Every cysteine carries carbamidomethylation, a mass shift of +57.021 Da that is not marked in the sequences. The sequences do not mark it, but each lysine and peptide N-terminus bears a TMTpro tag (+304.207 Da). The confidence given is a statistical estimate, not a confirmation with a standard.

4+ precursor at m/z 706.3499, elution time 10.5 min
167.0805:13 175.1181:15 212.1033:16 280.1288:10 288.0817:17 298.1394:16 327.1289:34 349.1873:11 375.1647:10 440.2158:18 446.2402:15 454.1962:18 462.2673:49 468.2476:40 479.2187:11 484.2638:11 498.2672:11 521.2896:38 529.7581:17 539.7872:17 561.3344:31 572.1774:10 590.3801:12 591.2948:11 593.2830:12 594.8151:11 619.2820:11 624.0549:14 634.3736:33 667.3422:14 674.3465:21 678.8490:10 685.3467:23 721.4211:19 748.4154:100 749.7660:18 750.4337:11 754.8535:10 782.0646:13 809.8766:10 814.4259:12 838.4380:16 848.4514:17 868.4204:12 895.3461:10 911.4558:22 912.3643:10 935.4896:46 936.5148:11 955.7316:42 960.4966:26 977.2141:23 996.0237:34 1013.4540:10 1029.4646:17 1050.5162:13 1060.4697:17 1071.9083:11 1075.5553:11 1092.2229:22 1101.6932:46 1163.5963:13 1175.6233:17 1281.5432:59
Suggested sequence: TDLNPDNLQGGDDLDPNYVLSSR (secure, 99%)
Monoisotopic mass: 2821.3691 Da; Precursor mass error: +0.5 ppm; Explained intensity: 43%; Cleavages seen: 12 of 22; Source protein: Creatine kinase B-type (CKB, P12277); Position in protein: 108-130; Organism: Homo sapiens; Measured neutral mass: 2821.370 Da
Marked peaks: y1 at 175.12 | y3 at 349.19 | y4 at 462.27 | y5 at 561.33 | y7 at 838.44 | y8 at 935.49 | y8(2+) at 468.25 | y9 at 1050.52 | y10 at 1163.60 | b2 at 521.29 | b3 at 634.37 | b4 at 748.42 | b6 at 960.50 | y15-17(2+) at 809.88 | y19-17(2+) at 1029.46 | internal-GDD at 288.08 | internal-NPD at 327.13 | internal-PNY at 375.16 | internal-DLNP at 440.22 | internal-PNYVLS at 674.35

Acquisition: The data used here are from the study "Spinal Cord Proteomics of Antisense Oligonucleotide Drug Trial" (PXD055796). Sampled organism(s): Homo sapiens. Sample conditions: run type: fraction series; material: spinal cord tissue; extract: high-pH reversed-phase peptide fraction; fraction: 58. Enzymatic digestion was performed using trypsin. Measured on Orbitrap Astral (HCD).